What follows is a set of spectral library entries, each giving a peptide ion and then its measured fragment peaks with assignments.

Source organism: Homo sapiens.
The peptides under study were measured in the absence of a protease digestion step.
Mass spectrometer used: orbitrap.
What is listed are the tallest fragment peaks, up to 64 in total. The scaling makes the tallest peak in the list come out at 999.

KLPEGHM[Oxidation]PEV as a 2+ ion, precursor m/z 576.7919
(84.045 20) (imm. E-H2O)
(84.081 287) (imm. K-NH3)
(86.097 69) (imm. L/I)
(101.108 25) (a1)
(110.072 51) (imm. H)
(129.103 999)
(136.076 38)
(180.066 24)
(197.165 83)
(199.108 55)
(213.047 22)
(217.118 41)
(221.085 23)
(224.176 56) (b2-H2O)
(225.160 35) (b2-NH3)
(227.103 118)
(229.119 31) (y2-H2O)
(230.151 29)
(242.187 93) (b2)
(246.182 18)
(285.011 27)
(299.063 19)
(314.172 91)
(342.124 45) (internal-GHM[Oxidation])
(344.183 183) (y3)
(355.072 111)
(365.662 33)
(383.664 44)
(393.189 20)
(397.662 96)
(405.206 23) (b7++)
(420.212 20)
(421.185 67) (internal-PEGH)
(424.202 73) (y8-CH4SO++)
(427.221 18) (y4-CH4SO)
(447.198 21) (y8-H2O++)
(456.201 164) (y8++)
(476.221 41)
(491.219 36) (y4)
(504.220 160)
(518.255 28) (b9++)
(544.794 26) (parent-CH4SO++)
(558.337 28)
(559.300 22)
(567.799 24)
(568.217 281) (internal-PEGHM[Oxidation])
(574.303 20)
(617.309 20)
(621.303 21) (y6-CH4SO)
(662.366 19) (b6)
(681.303 31)
(685.302 34) (y6)
(695.458 26)
(717.406 22)
(730.315 48)
(745.405 39) (b7-CH4SO)
(794.316 69)
(809.398 33) (b7)
(814.341 24) (y7)
(829.390 21)
(847.396 216) (y8-CH4SO)
(893.391 22) (y8-H2O)
(911.395 279) (y8)
(960.479 25) (y9-CH4SO)
Confidence: 99%

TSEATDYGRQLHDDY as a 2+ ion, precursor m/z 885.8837
(143.082 81)
(161.092 145) (a2)
(171.077 279) (b2-H2O)
(189.088 276) (b2)
(201.088 82) (internal-EA)
(212.832 232)
(217.082 82) (internal-SE)
(253.093 253) (internal-HD)
(288.121 106) (internal-SEA)
(300.120 425) (b3-H2O)
(310.176 82)
(318.130 227) (b3)
(368.121 187) (internal-HDD)
(371.157 121) (b4-H2O)
(389.167 228) (b4)
(454.193 92)
(472.206 84) (b5-H2O)
(505.284 200)
(506.288 308)
(549.195 666) (y4)
(555.249 92) (b10++)
(583.768 217) (y9++)
(587.235 92) (b6-H2O)
(605.241 85) (b6)
(621.353 147)
(636.782 85)
(662.279 92) (y5)
(666.318 287)
(671.318 102) (b12-H2O++)
(680.318 306) (b12++)
(691.801 143) (y11++)
(700.402 103)
(727.317 266) (y12++)
(728.830 119) (b13-H2O++)
(737.836 377) (b13++)
(786.341 111) (b14-H2O++)
(791.842 188) (y13++)
(795.347 872) (b14++)
(804.355 162)
(822.384 97)
(835.355 145) (y14++)
(863.863 106)
(870.420 139)
(876.883 282) (parent-H2O++)
(877.363 114) (parent-NH3++)
(946.443 80) (y7)
(965.470 228)
(981.423 127) (b9)
(985.442 274) (y8-H2O)
(1003.461 493) (y8)
(1081.492 101) (a10)
(1086.496 127)
(1100.476 136)
(1109.480 311) (b10)
(1166.526 703) (y9)
(1194.575 498) (a11)
(1201.521 141)
(1204.558 85) (b11-H2O)
(1222.578 999) (b11)
(1272.564 120)
(1281.554 608) (y10)
(1382.610 626) (y11)
(1453.633 459) (y12)
(1582.669 104) (y13)
Confidence: 99%